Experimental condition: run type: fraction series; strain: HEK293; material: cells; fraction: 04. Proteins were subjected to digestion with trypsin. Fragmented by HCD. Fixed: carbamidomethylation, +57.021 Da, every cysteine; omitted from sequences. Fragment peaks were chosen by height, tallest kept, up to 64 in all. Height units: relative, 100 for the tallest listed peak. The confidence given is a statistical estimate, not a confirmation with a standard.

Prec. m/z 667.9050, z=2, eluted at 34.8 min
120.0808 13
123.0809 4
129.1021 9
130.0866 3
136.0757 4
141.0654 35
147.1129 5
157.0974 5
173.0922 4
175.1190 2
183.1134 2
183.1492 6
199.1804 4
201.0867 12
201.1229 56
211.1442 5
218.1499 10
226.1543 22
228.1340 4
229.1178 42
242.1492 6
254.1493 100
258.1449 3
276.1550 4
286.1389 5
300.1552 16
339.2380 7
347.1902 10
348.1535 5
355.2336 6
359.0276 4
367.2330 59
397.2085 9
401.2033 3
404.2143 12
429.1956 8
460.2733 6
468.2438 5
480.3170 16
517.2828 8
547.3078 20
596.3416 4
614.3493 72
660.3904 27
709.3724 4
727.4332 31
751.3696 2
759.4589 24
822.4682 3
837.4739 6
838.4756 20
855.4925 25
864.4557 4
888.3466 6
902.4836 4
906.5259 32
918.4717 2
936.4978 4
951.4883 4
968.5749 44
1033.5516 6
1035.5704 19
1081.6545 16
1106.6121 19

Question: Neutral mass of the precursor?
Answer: Evaluating 2 × (m/z − 1.00728) gives 1333.795 Da.

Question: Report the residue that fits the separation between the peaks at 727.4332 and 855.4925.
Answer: The residue matching the gap of 128.0593 is glutamine (Q), residue mass 128.0586.

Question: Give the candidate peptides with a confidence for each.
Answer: (carb)-PLLLQLPIGEAK
Est. probability: 0.99

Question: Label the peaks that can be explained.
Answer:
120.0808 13 ?
123.0809 4 ?
129.1021 9 y1-H2O
130.0866 3 y1-NH3
136.0757 4 ?
141.0654 35 b1
147.1129 5 y1
157.0974 5 ?
173.0922 4 internal EA-CO
175.1190 2 ?
183.1134 2 ?
183.1492 6 internal LP-CO
199.1804 4 ?
201.0867 12 internal EA
201.1229 56 y2-NH3
211.1442 5 internal LP
218.1499 10 y2
226.1543 22 a2
228.1340 4 ?
229.1178 42 ?
242.1492 6 internal LQ
254.1493 100 b2
258.1449 3 ?
276.1550 4 ?
286.1389 5 ?
300.1552 16 internal IGE
339.2380 7 a3
347.1902 10 y3
348.1535 5 ?
355.2336 6 internal LLQ
359.0276 4 ?
367.2330 59 b3
397.2085 9 internal PIGE
401.2033 3 ?
404.2143 12 y4
429.1956 8 ?
460.2733 6 ?
468.2438 5 internal PIGEA
480.3170 16 b4
517.2828 8 ?
547.3078 20 ?
596.3416 4 y6-H2O
614.3493 72 y6
660.3904 27 ?
709.3724 4 ?
727.4332 31 y7
751.3696 2 ?
759.4589 24 ?
822.4682 3 ?
837.4739 6 y8-H2O
838.4756 20 ?
855.4925 25 y8
864.4557 4 ?
888.3466 6 ?
902.4836 4 ?
906.5259 32 ?
918.4717 2 ?
936.4978 4 ?
951.4883 4 ?
968.5749 44 y9
1033.5516 6 ?
1035.5704 19 ?
1081.6545 16 y10
1106.6121 19 ?

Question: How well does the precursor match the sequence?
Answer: The theoretical value, m/z 667.9057, yields a relative error of -1.1 ppm.

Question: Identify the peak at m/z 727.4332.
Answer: m/z 727.4332 corresponds to y7, i.e. the last 7 residues (LPIGEAK), charge 1+.

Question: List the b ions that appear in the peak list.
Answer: b1, b2, b3 and b4.

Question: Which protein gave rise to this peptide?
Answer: Ribosome-releasing factor 2, mitochondrial (GFM2, Q969S9), residues 219 to 230.